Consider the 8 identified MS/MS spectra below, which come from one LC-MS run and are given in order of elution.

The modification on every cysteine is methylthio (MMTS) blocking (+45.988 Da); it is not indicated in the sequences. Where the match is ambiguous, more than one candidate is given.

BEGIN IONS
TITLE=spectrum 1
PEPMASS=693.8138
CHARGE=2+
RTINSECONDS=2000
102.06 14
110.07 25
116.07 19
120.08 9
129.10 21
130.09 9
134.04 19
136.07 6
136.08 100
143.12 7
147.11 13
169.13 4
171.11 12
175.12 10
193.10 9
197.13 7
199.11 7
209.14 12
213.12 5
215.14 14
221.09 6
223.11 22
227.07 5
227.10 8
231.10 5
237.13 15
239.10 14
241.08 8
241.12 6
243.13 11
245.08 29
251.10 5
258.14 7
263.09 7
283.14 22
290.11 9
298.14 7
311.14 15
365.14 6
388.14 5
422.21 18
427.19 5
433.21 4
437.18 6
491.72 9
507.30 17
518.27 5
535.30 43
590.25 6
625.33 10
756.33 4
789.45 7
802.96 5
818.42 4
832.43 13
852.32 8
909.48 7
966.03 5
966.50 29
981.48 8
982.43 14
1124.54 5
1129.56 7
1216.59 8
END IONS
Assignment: HVNALPEGYE[Methyl]ED, probability 0.90
Labelled peaks: [(102.06, "Imm-E"), (110.07, "Imm-H"), (134.04, "y1"), (136.08, "Imm-Y"), (209.14, "a2"), (237.13, "b2"), (245.08, "y2-H2O"), (263.09, "y2"), (388.14, "y3-H2O"), (422.21, "b4"), (507.30, "a5"), (518.27, "b5-NH3"), (535.30, "b5"), (590.25, "int PEGYE[Methyl]"), (818.42, "b8"), (852.32, "y7"), (981.48, "b9"), (1124.54, "b10")]

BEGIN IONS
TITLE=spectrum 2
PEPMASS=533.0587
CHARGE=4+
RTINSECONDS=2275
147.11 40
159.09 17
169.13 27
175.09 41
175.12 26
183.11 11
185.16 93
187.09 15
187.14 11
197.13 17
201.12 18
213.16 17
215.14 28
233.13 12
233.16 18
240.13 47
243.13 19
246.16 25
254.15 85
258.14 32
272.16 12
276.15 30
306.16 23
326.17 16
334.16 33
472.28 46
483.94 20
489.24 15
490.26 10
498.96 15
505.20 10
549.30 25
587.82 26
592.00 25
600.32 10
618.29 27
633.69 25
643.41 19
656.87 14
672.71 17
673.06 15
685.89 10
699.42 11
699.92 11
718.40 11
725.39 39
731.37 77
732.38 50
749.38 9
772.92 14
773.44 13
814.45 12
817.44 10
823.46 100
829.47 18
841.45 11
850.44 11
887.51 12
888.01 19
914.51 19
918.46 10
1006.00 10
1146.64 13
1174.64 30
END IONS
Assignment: IVE[Methyl]KPVHIDRPVPYPVEK, probability 0.85
Labelled peaks: [(147.11, "y1"), (169.13, "int PV-CO"), (185.16, "a2"), (197.13, "int PV"), (213.16, "b2"), (215.14, "int VE[Methyl]-CO"), (243.13, "int VE[Methyl]"), (258.14, "y2-H2O"), (276.15, "y2"), (326.17, "int PVE"), (472.28, "y4"), (483.94, "y12+++"), (498.96, "b13+++"), (549.30, "y14+++"), (592.00, "y15+++"), (600.32, "y10++"), (656.87, "y11++"), (672.71, "y17+++"), (699.42, "b12++"), (725.39, "y12++"), (732.38, "y6"), (823.46, "y14++"), (829.47, "b14++"), (887.51, "y15++"), (888.01, "y15++ M+1")]

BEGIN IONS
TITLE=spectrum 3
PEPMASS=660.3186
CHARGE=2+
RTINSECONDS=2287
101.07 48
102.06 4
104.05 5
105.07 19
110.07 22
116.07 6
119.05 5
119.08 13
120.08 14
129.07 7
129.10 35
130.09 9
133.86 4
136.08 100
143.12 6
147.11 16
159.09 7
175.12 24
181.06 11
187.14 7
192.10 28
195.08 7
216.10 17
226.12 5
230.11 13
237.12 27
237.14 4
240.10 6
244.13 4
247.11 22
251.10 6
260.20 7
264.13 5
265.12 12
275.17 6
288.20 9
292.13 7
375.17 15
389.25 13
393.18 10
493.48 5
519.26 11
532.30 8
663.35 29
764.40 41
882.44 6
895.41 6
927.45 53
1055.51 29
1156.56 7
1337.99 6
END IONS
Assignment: YTQYTME[Methyl]TLR, probability 0.90
Labelled peaks: [(101.07, "Imm-Q"), (104.05, "Imm-M"), (136.08, "Imm-Y"), (175.12, "y1"), (230.11, "int TQ"), (237.12, "a2"), (247.11, "b2-H2O"), (264.13, "int QY-CO"), (265.12, "b2"), (288.20, "y2"), (292.13, "int QY"), (375.17, "b3-H2O"), (389.25, "y3"), (393.18, "b3"), (519.26, "y8-H2O++"), (532.30, "y4"), (663.35, "y5"), (764.40, "y6"), (927.45, "y7"), (1055.51, "y8"), (1156.56, "y9")]

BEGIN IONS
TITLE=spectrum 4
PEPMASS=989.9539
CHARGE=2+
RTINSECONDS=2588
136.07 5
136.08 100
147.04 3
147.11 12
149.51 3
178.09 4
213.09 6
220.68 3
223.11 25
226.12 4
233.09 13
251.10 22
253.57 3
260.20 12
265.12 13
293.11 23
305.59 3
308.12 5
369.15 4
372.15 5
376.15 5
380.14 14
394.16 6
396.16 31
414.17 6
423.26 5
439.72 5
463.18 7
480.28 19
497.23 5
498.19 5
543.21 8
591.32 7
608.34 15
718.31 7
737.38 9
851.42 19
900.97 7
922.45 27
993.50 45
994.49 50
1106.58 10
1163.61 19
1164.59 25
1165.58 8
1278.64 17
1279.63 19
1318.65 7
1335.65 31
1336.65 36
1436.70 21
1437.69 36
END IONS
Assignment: YSYETGN[Deamidated]GIAANEQGYLK, probability 0.95
Labelled peaks: [(136.08, "Imm-Y"), (147.11, "y1"), (223.11, "a2"), (233.09, "b2-H2O"), (251.10, "b2"), (260.20, "y2"), (265.12, "int YE-CO"), (293.11, "int YE"), (372.15, "int NEQ"), (376.15, "int YET-H2O"), (380.14, "int SYE"), (394.16, "int YET"), (396.16, "b3-H2O"), (414.17, "b3"), (423.26, "y3"), (480.28, "y4"), (543.21, "b4"), (591.32, "y5-NH3"), (608.34, "y5"), (737.38, "y6"), (851.42, "y7"), (993.50, "y9"), (1106.58, "y10"), (1163.61, "y11"), (1278.64, "y12"), (1279.63, "y12 M+1"), (1335.65, "y13"), (1336.65, "y13 M+1"), (1436.70, "y14"), (1437.69, "y14 M+1")]

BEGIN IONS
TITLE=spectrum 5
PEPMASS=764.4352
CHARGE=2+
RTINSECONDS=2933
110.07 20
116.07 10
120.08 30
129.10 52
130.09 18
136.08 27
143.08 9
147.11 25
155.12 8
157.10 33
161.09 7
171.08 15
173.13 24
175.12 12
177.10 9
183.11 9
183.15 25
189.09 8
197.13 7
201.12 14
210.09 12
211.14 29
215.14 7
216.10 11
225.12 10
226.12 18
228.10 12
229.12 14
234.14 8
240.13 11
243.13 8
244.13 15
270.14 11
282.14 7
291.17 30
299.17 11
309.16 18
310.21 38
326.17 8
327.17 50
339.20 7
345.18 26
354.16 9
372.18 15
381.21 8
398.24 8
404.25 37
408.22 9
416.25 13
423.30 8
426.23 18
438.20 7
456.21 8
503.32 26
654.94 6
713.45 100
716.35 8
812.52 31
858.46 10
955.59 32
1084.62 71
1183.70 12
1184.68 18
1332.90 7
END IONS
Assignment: VGSTVEE[Methyl]VPIVIGSK, probability 0.85
Labelled peaks: [(129.10, "a2"), (130.09, "y1-NH3"), (147.11, "y1"), (157.10, "b2"), (161.09, "int ST-CO"), (171.08, "int ST-H2O"), (173.13, "int TV-CO"), (183.11, "int TV-H2O"), (183.15, "int PI-CO"), (189.09, "int ST"), (197.13, "int VP"), (201.12, "int TV"), (211.14, "int PI"), (215.14, "int E[Methyl]V-CO"), (225.12, "int E[Methyl]V-H2O"), (226.12, "b3-H2O"), (229.12, "int VE"), (234.14, "y2"), (243.13, "int E[Methyl]V"), (244.13, "b3"), (291.17, "y3"), (310.21, "int VPI"), (327.17, "b4-H2O"), (345.18, "b4"), (354.16, "int VEE[Methyl]-H2O"), (372.18, "int VEE[Methyl]"), (404.25, "y4"), (423.30, "int PIVI"), (426.23, "b5-H2O"), (503.32, "y5"), (713.45, "y7"), (716.35, "b7"), (812.52, "y8"), (955.59, "y9"), (1084.62, "y10"), (1183.70, "y11")]

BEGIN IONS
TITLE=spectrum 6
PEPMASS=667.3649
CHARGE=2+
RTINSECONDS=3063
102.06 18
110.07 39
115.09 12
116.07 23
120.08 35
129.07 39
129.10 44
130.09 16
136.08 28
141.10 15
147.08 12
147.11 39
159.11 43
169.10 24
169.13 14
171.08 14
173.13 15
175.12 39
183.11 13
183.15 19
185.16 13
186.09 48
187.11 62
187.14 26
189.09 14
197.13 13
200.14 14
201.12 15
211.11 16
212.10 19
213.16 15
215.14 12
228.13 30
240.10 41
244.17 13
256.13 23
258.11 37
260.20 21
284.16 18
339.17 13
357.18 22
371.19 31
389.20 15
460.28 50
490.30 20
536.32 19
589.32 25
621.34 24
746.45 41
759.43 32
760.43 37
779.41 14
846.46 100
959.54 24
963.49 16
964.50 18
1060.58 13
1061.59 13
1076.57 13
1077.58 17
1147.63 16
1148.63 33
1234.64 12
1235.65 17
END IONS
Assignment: VSSTLSGLEGE[Methyl]LK, probability 0.85
Labelled peaks: [(102.06, "Imm-E"), (129.10, "y1-H2O"), (130.09, "y1-NH3"), (147.11, "y1"), (159.11, "a2"), (169.10, "b2-H2O"), (187.11, "b2"), (256.13, "b3-H2O"), (260.20, "y2"), (357.18, "b4-H2O"), (389.20, "int SSTL"), (460.28, "y4"), (589.32, "y5"), (759.43, "y7"), (846.46, "y8"), (959.54, "y9"), (1060.58, "y10"), (1061.59, "y10 M+1"), (1147.63, "y11"), (1234.64, "y12"), (1235.65, "y12 M+1")]

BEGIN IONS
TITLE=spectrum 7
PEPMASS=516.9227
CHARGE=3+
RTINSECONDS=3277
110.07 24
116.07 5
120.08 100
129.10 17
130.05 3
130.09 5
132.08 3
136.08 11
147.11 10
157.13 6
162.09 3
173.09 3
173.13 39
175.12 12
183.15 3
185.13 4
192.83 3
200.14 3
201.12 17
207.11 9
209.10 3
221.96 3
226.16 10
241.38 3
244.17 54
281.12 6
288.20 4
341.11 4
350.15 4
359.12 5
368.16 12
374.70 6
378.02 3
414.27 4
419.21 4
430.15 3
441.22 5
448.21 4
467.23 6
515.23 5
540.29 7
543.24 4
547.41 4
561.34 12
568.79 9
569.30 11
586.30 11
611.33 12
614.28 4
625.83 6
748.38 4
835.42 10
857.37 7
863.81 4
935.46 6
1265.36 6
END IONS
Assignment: FSE[Methyl]HVNEMFGLPK, probability 0.85
Labelled peaks: [(110.07, "Imm-H"), (120.08, "Imm-F"), (129.10, "y1-H2O"), (130.09, "y1-NH3"), (147.11, "y1"), (207.11, "a2"), (226.16, "y2-H2O"), (244.17, "y2"), (281.12, "int E[Methyl]H"), (350.15, "int SE[Methyl]H-H2O"), (368.16, "int SE[Methyl]H"), (414.27, "y4"), (515.23, "b4"), (561.34, "y5"), (586.30, "y10++"), (614.28, "b5"), (857.37, "b7"), (935.46, "y8")]

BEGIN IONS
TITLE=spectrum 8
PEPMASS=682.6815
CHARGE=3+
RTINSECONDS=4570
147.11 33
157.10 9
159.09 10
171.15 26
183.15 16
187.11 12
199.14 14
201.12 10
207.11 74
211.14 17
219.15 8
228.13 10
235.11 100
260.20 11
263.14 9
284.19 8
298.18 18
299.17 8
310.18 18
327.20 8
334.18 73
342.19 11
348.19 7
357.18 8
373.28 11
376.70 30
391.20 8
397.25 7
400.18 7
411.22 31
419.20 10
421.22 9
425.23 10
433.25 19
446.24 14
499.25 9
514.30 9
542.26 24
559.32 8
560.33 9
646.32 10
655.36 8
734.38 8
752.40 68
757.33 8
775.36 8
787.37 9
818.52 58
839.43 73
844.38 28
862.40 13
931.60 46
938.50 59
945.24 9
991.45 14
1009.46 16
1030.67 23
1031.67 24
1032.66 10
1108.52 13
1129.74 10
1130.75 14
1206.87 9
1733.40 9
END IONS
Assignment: FN[Deamidated]GVQVESFVVSPLMTYK, probability 0.95
Labelled peaks: [(147.11, "y1"), (157.10, "int GV"), (171.15, "int VV-CO"), (183.15, "int PL-CO"), (187.11, "int VS"), (199.14, "int VV"), (211.14, "int PL"), (228.13, "int VQ"), (235.11, "a2"), (298.18, "int SPL"), (310.18, "y2"), (327.20, "int VQV"), (334.18, "int SFV"), (342.19, "int PLM"), (357.18, "int QVE"), (376.70, "y6++"), (391.20, "a4"), (397.25, "int VSPL"), (400.18, "int N[Deamidated]GVQ"), (411.22, "y3"), (419.20, "b4"), (433.25, "int SFVV"), (542.26, "y4"), (646.32, "b6"), (734.38, "y6-H2O"), (752.40, "y6"), (775.36, "b7"), (839.43, "y7"), (844.38, "b8-H2O"), (862.40, "b8"), (938.50, "y8"), (991.45, "b9-H2O"), (1009.46, "b9"), (1108.52, "b10")]

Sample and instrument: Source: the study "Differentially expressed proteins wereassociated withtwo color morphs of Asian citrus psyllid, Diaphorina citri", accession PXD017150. The biological material was derived from Diaphorina citri. Enzyme used for proteolysis: trypsin. The experiment used Q Exactive as its mass spectrometer.